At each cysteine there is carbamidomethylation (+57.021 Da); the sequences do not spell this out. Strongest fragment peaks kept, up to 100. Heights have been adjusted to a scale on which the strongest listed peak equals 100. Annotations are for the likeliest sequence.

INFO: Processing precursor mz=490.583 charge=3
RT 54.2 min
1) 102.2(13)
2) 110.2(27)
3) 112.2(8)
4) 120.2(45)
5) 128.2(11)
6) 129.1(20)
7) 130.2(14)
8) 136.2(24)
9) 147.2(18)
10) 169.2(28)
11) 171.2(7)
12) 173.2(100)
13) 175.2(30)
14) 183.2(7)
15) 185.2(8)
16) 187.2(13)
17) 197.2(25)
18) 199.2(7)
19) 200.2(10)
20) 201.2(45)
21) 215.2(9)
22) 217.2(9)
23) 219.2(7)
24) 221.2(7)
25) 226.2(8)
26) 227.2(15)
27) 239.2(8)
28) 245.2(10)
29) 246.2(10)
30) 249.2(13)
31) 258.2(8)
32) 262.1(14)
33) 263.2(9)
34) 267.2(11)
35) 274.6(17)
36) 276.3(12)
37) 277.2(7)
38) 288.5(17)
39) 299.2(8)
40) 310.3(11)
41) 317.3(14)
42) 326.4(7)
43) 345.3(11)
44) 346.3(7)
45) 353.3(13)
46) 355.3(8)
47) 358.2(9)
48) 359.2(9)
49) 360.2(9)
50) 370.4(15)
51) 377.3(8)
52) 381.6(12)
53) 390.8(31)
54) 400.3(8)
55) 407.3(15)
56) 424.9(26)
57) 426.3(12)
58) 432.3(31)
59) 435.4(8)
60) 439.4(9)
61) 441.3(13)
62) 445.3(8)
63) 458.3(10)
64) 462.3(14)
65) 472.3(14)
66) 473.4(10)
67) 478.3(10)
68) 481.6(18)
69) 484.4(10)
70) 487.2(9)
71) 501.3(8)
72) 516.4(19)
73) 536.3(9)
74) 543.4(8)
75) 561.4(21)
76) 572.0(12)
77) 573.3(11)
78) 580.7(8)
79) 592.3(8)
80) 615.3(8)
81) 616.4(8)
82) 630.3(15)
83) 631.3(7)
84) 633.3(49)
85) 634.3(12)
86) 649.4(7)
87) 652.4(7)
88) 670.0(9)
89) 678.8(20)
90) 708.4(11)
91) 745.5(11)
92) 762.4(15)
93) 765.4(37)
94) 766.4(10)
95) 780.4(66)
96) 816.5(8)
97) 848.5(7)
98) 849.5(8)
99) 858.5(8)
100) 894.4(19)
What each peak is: y1 +R (175.2), y3 +AV (345.3), y3^2+ (173.2), y4 +S (432.3), y5 +E (561.4), y6 +F (708.4), y7 +G (765.4), y8 +E (894.4), y9^2+ +H (516.4), b2 +[Delta:H(2)C(2)]-LG (197.2), b3 +I (310.3), b6^2+ +EHE (353.3), b7 +G (762.4), a1 (112.2), a2 (169.2), immonium H (110.2), immonium F (120.2), y7 isotope (766.4)
Match: [Delta:H(2)C(2)]-LGIEHEGFESAVR
Reliability: leaning
Next best: none found
Precursor neutral mass: 1468.727 Da

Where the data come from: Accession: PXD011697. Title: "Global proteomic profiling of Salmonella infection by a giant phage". This sample is of Salmonella phage SPN3US origin. Recorded for this sample: material: cells; medium: M9CA medium with glucose. Cleaved with trypsin. These spectra were measured on Orbitrap Fusion Lumos. Fragment m/z values are accurate only to about 0.5.